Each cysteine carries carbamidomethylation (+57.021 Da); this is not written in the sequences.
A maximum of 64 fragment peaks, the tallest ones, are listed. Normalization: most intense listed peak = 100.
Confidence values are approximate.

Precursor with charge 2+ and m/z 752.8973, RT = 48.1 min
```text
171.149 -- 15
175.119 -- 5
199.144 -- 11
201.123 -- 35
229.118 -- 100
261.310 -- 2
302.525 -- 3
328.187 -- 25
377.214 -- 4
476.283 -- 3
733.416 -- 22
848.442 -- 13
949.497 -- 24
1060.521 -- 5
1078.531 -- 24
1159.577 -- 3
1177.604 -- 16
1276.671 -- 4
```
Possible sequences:
1. VEVVETDGTVVTTR	0.99
Theoretical neutral mass: 1503.7781 Da; Explained intensity: 97%; Backbone bonds with an ion: 9 of 13; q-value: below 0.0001; Neutral mass: 1503.780 Da; Order taken from the database: V1-E2, G8-V10
Peaks accounted for:
- VV-CO internal, 171.15
- y1, 175.12
- VV internal, 199.14
- a2, 201.12
- b2, 229.12
- b3, 328.19
- y3, 377.21
- y4, 476.28
- y7, 733.42
- y8, 848.44
- y9, 949.50
- y10-H2O, 1060.52
- y10, 1078.53
- y11, 1177.60
- y12, 1276.67

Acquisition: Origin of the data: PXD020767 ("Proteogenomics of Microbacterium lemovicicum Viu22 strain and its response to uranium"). The biological source of the sample is Microbacterium sp. LEw-1055. Protease used: trypsin. MS/MS acquired on Q Exactive HF.